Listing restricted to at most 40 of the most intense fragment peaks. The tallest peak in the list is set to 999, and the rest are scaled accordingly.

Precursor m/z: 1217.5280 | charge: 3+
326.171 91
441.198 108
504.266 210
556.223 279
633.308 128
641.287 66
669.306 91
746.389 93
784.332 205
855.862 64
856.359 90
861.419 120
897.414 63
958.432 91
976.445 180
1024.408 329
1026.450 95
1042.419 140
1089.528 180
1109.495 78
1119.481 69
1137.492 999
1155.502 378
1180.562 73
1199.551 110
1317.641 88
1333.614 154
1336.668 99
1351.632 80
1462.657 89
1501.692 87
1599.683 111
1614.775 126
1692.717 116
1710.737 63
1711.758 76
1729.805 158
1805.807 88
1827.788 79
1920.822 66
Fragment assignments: 504.266 y4; 633.308 y5; 746.389 y6; 861.419 y7; 976.445 y8; 1089.528 y9; 1317.641 y11; 1599.683 y13; 1827.788 y15; 856.359 b7; 1042.419 b9; 1155.502 b10; 1351.632 b12; 1710.737 b15; 855.862 b15++; 1026.450 b18++; 958.432 y8-H2O; 1501.692 y13-H3PO4; 1614.775 y14-H3PO4; 1729.805 y15-H3PO4; 1199.551 y21-H3PO4++; 1024.408 b9-H2O; 1137.492 b10-H2O; 1333.614 b12-H2O; 1462.657 b13-H2O; 1692.717 b15-H2O; 1805.807 b16-H2O; 1920.822 b17-H2O; 326.171 internal PVE; 441.198 internal PVED; 556.223 internal PVEDD; 669.306 internal PVEDDI
Leading candidate: EPWDGRDGELPVEDDIDLS[Phospho]DVELDDLEKDEL
Posterior probability: 95%
Modified residues: phosphorylation on S19
Formula: C152H233N36O66P
Precursor error: -2.7 ppm
Bonds covered: 14 of 30

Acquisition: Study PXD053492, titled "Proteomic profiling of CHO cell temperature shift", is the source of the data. Species: Cricetulus griseus. Experimental condition: strain: CHO-K1 (monoclonal antibody producing); material: cells; medium: SFM-II; treatment: temperature shift to 31 °C. Proteolysis: trypsin. Fragmentation was carried out by HCD, with Orbitrap Eclipse as the instrument.